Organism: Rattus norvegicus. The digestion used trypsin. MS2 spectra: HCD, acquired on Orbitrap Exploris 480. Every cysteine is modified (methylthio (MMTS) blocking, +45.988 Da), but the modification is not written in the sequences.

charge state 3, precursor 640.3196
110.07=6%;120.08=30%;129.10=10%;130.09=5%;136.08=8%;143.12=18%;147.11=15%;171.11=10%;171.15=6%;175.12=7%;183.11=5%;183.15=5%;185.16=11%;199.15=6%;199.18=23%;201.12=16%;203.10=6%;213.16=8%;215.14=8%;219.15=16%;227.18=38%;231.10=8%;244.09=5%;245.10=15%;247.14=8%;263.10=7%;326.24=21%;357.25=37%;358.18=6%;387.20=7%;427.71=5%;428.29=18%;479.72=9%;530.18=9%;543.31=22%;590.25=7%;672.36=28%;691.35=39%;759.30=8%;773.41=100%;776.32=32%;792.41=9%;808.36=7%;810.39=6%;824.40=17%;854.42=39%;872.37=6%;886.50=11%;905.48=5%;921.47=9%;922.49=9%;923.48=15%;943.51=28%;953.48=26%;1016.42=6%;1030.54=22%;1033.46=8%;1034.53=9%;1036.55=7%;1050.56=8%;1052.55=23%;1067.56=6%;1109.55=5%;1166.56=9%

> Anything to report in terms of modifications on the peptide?
No, none.

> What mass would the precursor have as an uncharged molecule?
Taking the proton mass 1.00728 off the m/z and then multiplying by 3 gives 1917.937 Da.

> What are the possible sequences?
1. VFNNDADLSGITEDAPLK (confidence 99%)

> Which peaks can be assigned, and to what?
120.08 = immonium F; 129.10 = y1-H2O; 130.09 = y1-NH3; 143.12 = int. GI-CO; 147.11 = y1; 171.11 = int. GI; 183.11 = int. LS-H2O; 201.12 = int. LS; 203.10 = int. TE-CO; 215.14 = int. IT; 219.15 = a2; 231.10 = int. TE; 247.14 = b2; 357.25 = y3; 387.20 = y7^2; 428.29 = y4; 543.31 = y5; 590.25 = b5; 672.36 = y6; 759.30 = b7-NH3; 773.41 = y7; 776.32 = b7; 872.37 = b8-NH3; 886.50 = y8; 943.51 = y9; 1016.42 = b10-NH3; 1030.54 = y10; 1033.46 = b10

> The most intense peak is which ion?
The m/z 773.41 peak is y7, meaning the last 7 residues (TEDAPLK), charge 1+.